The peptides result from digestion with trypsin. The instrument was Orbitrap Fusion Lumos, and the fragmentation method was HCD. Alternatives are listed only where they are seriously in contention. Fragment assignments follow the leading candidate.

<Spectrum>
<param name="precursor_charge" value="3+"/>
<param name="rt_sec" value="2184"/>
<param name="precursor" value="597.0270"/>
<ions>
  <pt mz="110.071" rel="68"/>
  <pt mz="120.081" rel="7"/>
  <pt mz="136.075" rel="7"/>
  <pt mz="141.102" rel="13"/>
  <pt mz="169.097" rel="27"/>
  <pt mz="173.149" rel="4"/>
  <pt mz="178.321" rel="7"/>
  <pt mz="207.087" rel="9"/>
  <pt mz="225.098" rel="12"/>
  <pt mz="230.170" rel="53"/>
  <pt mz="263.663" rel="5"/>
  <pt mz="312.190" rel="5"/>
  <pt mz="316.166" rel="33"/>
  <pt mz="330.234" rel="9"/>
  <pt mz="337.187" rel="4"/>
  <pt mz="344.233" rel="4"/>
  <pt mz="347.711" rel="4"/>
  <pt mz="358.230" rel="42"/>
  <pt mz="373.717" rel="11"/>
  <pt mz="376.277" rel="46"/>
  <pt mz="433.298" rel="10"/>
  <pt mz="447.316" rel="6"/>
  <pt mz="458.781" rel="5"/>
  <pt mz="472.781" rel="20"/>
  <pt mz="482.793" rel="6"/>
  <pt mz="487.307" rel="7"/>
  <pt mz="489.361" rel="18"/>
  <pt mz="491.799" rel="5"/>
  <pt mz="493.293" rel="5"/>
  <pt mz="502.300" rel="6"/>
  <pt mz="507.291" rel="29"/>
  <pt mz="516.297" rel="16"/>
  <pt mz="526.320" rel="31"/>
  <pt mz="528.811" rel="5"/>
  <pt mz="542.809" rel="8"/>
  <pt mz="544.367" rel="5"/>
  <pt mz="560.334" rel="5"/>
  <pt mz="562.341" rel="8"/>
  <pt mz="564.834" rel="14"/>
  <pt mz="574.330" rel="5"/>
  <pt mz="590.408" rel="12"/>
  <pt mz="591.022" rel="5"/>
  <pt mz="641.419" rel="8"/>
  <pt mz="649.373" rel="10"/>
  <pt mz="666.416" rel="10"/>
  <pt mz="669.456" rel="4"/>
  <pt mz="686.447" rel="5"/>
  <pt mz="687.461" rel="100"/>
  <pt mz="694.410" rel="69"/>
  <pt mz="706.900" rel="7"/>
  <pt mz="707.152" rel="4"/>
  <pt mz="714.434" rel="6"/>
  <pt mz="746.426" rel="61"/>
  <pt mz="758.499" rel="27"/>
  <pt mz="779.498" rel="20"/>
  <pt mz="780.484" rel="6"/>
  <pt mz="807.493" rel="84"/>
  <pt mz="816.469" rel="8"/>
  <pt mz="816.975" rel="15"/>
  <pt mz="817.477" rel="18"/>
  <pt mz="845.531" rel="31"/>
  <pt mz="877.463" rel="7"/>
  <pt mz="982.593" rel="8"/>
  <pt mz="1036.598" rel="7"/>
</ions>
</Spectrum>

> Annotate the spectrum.
y1 376.277 | y2 489.361 | y3 590.408 | y4 687.461 | y4²⁺ 344.233 | y5 758.499 | y6 845.531 | y7 982.593 | y7²⁺ 491.799 | b1 358.230 | b3 526.320 | b5 694.410 | b6 807.493 | b7²⁺ 472.781 | b8²⁺ 516.297 | y4-H2O 669.456 | y7-H2O²⁺ 482.793 | b8-H2O²⁺ 507.291 | b9-H2O²⁺ 542.809 | a1 330.234 | a5 666.416 | a6 779.498 | prec-H2O³⁺ 591.022 | int(PA-CO) 141.102 | int(PA) 169.097 | int(HS-H2O) 207.087 | int(HS) 225.098 | int(PTI) 312.190 | int(PAPA) 337.187 | immonium H 110.071 | whole tag 230.170

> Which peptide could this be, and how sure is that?
[+229.1629]-QPAPAIHSAPTIK[+229.1629], probability 99%

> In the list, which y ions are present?
y1, y2, y3, y4, y5, y6 and y7.

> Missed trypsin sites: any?
None were missed.

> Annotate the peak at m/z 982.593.
m/z 982.593 represents y7, namely the last 7 residues (HSAPTIK), charge 1+.